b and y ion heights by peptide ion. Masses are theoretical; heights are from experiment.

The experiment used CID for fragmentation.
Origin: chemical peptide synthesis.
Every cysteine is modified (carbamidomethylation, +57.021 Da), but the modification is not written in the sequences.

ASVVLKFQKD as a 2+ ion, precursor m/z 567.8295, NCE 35
<pre>
258.145 = 19% <b3>
262.140 = 21% <y2>
333.184 = 2% <y5 2+>
357.213 = 25% <b4>
373.234 = 8% <b7 2+>
390.198 = 7% <y3>
437.263 = 2% <b8 2+>
439.261 = 36% <y7 2+>
470.297 = 18% <b5>
488.795 = 72% <y8 2+>
501.311 = 9% <b9 2+>
532.311 = 56% <y9 2+>
537.267 = 48% <y4>
598.392 = 4% <b6>
665.362 = 63% <y5>
745.461 = 31% <b7>
778.446 = 100% <y6>
873.519 = 52% <b8>
877.514 = 58% <y7>
976.583 = 8% <y8>
</pre>

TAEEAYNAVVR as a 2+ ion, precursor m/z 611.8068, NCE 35
<pre>
173.092 = 1% <b2>
175.119 = 4% <y1>
274.187 = 26% <y2>
302.135 = 12% <b3>
373.256 = 25% <y3>
396.722 = 2% <y7 2+>
431.177 = 15% <b4>
444.293 = 23% <y4>
502.214 = 28% <b5>
525.764 = 45% <y9 2+>
558.336 = 52% <y5>
561.283 = 3% <y10 2+>
665.278 = 15% <b6>
721.399 = 100% <y6>
779.321 = 6% <b7>
792.436 = 61% <y7>
850.358 = 11% <b8>
921.479 = 47% <y8>
949.426 = 17% <b9>
1048.495 = 20% <b10>
1050.521 = 31% <y9>
</pre>

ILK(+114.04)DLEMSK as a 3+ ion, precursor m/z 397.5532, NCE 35
<pre>
147.113 = 5% <y1>
183.096 = 1% <y3 2+>
227.175 = 15% <b2>
234.145 = 5% <y2>
235.160 = 8% <b3 2+>
247.618 = 2% <y4 2+>
292.674 = 6% <b4 2+>
304.160 = 8% <y5 2+>
349.216 = 10% <b5 2+>
361.673 = 3% <y6 2+>
365.185 = 28% <y3>
413.737 = 5% <b6 2+>
469.313 = 2% <b3>
479.257 = 8% <b7 2+>
482.742 = 100% <y7 2+>
494.228 = 25% <y4>
522.773 = 2% <b8 2+>
539.284 = 59% <y8 2+>
584.340 = 7% <b4>
607.312 = 6% <y5>
697.424 = 3% <b5>
722.339 = 3% <y6>
826.467 = 1% <b6>
</pre>

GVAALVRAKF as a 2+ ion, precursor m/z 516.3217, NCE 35
<pre>
157.097 = 9% <b2>
166.086 = 12% <y1>
228.134 = 30% <b3>
294.181 = 8% <y2>
299.171 = 31% <b4>
310.698 = 2% <y5 2+>
334.216 = 3% <b7 2+>
365.218 = 12% <y3>
367.240 = 17% <y6 2+>
369.735 = 4% <b8 2+>
402.758 = 41% <y7 2+>
412.255 = 40% <b5>
433.782 = 50% <b9 2+>
438.277 = 100% <y8 2+>
487.811 = 21% <y9 2+>
511.324 = 3% <b6>
521.319 = 7% <y4>
620.388 = 79% <y5>
667.425 = 27% <b7>
733.472 = 63% <y6>
738.462 = 32% <b8>
804.509 = 29% <y7>
866.557 = 23% <b9>
875.546 = 28% <y8>
</pre>

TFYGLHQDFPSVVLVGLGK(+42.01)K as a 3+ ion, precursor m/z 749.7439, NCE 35
<pre>
249.123 = 1% <b2>
317.218 = 7% <y2>
374.240 = 31% <y3>
378.753 = 2% <y7 2+>
428.287 = 2% <y8 2+>
477.821 = 1% <y9 2+>
487.324 = 29% <y4>
544.345 = 100% <y5>
555.256 = 3% <b9 2+>
569.863 = 18% <y11 2+>
582.292 = 2% <b5>
603.783 = 3% <b10 2+>
643.414 = 55% <y6>
647.299 = 4% <b11 2+>
696.833 = 15% <b12 2+>
700.911 = 1% <y13 2+>
719.351 = 2% <b6>
756.498 = 22% <y7>
802.909 = 70% <b14 2+>
833.470 = 2% <y15 2+>
847.410 = 1% <b7>
852.443 = 84% <b15 2+>
855.566 = 25% <y8>
880.954 = 50% <b16 2+>
918.523 = 2% <y17 2+>
937.496 = 40% <b17 2+>
954.635 = 4% <y9>
962.437 = 4% <b8>
966.007 = 17% <b18 2+>
1000.054 = 6% <y18 2+>
1041.667 = 12% <y10>
1051.059 = 76% <b19 2+>
1109.505 = 15% <b9>
1138.719 = 4% <y11>
1293.590 = 2% <b11>
1392.658 = 2% <b12>
1491.727 = 2% <b13>
</pre>

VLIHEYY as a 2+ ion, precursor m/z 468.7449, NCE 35
<pre>
182.081 = 44% <y1>
213.160 = 26% <b2>
345.145 = 6% <y2>
378.208 = 10% <b6 2+>
419.211 = 2% <y6 2+>
592.345 = 7% <b5>
611.246 = 7% <y4>
724.330 = 93% <y5>
755.409 = 100% <b6>
837.414 = 10% <y6>
</pre>

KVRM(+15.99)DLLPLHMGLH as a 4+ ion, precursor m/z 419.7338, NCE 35
<pre>
156.077 = 28% <y1>
269.161 = 6% <y2>
297.644 = 28% <y5 2+>
323.671 = 19% <b5 2+>
326.182 = 19% <y3>
380.213 = 9% <b6 2+>
382.543 = 3% <y10 3+>
384.272 = 3% <b3>
402.713 = 50% <y7 2+>
407.238 = 31% <b10 3+>
436.755 = 19% <b7 2+>
450.918 = 3% <b11 3+>
457.223 = 47% <y4>
459.255 = 19% <y8 2+>
469.925 = 19% <b12 3+>
483.588 = 25% <y12 3+>
485.281 = 9% <b8 2+>
507.620 = 16% <b13 3+>
515.797 = 12% <y9 2+>
516.611 = 100% <y13 3+>
541.823 = 44% <b9 2+>
594.282 = 16% <y5>
610.353 = 9% <b10 2+>
646.334 = 3% <b5>
804.419 = 9% <y7>
</pre>

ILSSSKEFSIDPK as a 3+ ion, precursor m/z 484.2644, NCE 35
<pre>
147.113 = 1% <y1>
227.175 = 21% <b2>
244.166 = 48% <y2>
314.207 = 2% <b3>
446.742 = 3% <b8 2+>
472.277 = 8% <y4>
559.309 = 2% <y5>
569.293 = 4% <y10 2+>
604.314 = 45% <b11 2+>
612.809 = 100% <y11 2+>
669.351 = 16% <y12 2+>
892.477 = 1% <b8>
</pre>